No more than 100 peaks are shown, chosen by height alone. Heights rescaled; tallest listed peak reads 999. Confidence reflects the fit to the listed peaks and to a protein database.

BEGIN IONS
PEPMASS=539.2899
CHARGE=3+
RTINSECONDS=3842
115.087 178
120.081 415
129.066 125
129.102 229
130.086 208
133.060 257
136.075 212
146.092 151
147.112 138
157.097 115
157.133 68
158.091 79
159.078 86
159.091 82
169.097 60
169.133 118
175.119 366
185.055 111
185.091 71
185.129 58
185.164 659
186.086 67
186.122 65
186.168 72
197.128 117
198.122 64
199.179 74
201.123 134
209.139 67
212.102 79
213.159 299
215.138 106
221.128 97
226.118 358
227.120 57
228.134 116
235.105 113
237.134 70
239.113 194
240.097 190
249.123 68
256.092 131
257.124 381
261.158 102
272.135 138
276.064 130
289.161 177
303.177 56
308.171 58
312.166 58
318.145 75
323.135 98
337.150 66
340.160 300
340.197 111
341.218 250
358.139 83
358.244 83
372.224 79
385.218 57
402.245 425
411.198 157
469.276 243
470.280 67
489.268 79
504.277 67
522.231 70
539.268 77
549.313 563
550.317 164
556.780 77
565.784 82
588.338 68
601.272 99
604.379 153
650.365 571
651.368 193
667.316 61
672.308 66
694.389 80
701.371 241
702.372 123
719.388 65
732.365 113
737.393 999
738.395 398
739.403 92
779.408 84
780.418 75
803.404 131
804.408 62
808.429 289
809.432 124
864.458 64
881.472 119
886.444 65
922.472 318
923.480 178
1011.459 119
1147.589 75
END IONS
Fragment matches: y1 +R (175.119), y2 +N (289.161), y3 +I (402.245), y4 +F (549.313), y5 +T (650.365), y6 +S (737.393), y8 +NA (922.472), y10 +PQ (1147.589), b2 +LV (213.159), b3 +Q (341.218), b4 +Q (469.276), b6 +PQ (694.389), b7 +N (808.429), y1-NH3 (158.091), y2-NH3 (272.135), y3-NH3 (385.218), y6-H2O (719.388), y10-NH3²⁺ (565.784), a2 (185.164), NA internal (186.086), QP-CO internal (198.122), TF-CO internal (221.128), QP internal (226.118), VQ internal (228.134), TF internal (249.123), QQ internal (257.124), FI internal (261.158), PQN internal (340.160), PQNA internal (411.198), F immonium (120.081), a2 isotope (186.168), QP internal isotope (227.120), b4 isotope (470.280), y4 isotope (550.317), y5 isotope (651.368), y6 isotope (738.395), y6 2nd isotope (739.403), b7 isotope (809.432), y8 isotope (923.480)
Ranking: {"LVQQPQNASTFINR": "99%"}
PTMs: none
Formula: C70H114N22O22
Calculated monoisotopic mass: 1614.8478 Da
Mass error: +0.0 ppm
Intensity explained: 59%
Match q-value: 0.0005
Source protein: 4-aminobutyrate aminotransferase, mitochondrial (Abat, P61922)
Protein positions: 115-128
Measured neutral mass: 1614.848 Da
Stretches of unproven order: L1-V2, P5-Q6

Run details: Organism(s): Mus musculus. Whole brain lysed in RIPA, reduced, alkylated, chloroform/methanol precipitated, LysC/trypsin digested, C18 desalted; nanoLC (nanoACQUITY C18, 180 min gradient) on Q Exactive Plus, data-dependent top-20 HCD, label-free quantification. Sample details: material: whole brain; genotype: wild type (Grb2 fl/fl control). For digestion, trypsin was used. Which instrument and fragmentation? Q Exactive Plus and HCD.